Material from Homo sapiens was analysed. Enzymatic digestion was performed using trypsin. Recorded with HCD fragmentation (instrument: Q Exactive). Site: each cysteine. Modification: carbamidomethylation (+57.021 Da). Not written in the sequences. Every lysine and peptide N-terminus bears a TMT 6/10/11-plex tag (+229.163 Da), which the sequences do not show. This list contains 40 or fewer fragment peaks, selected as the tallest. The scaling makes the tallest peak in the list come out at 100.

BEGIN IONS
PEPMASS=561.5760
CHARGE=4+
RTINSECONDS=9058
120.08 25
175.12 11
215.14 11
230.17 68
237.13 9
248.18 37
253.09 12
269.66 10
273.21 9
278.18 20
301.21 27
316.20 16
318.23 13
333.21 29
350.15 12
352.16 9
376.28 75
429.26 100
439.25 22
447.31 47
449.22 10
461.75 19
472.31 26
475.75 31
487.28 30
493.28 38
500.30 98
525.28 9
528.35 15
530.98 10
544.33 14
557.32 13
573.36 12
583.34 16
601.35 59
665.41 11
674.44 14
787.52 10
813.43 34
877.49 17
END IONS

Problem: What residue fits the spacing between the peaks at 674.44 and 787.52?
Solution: The two peaks differ by 113.08; this matches leucine or isoleucine (L/I), residue mass 113.08.

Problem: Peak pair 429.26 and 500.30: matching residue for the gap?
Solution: Spacing 71.04 -> alanine (A), residue mass 71.04.

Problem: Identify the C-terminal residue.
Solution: Lysine (K)

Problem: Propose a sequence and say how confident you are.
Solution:
* AQATPDHVLFM[+15.9949]LLNAK (0.90)

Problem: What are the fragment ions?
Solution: y1 (376.28); y2 (447.31); y4 (674.44); y5 (787.52); b1 (301.21); b2 (429.26); b3 (500.30); b4 (601.35); b6 (813.43); b7(2+) (475.75); b8(2+) (525.28); y3-NH3 (544.33); b4-H2O (583.34); a1 (273.21); a3 (472.31); a4 (573.36); int(HV) (237.13); int(DH) (253.09); int(PDH) (350.15); int(DHV) (352.16); int(PDHV) (449.22); Imm-F (120.08); cleaved tag (230.17)

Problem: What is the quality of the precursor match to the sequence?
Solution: The error is +8.9 ppm, given a calculated m/z of 561.5710.

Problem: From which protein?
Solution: Disco-interacting protein 2 homolog B (DIP2B, Q9P265), residues 999 to 1014.

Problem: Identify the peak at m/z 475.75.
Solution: The ion b7(2+) gives the peak at m/z 475.75; it corresponds to the first 7 residues (AQATPDH), charge 2+.

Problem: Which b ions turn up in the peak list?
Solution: b1, b2, b3, b4, b6, b7 and b8.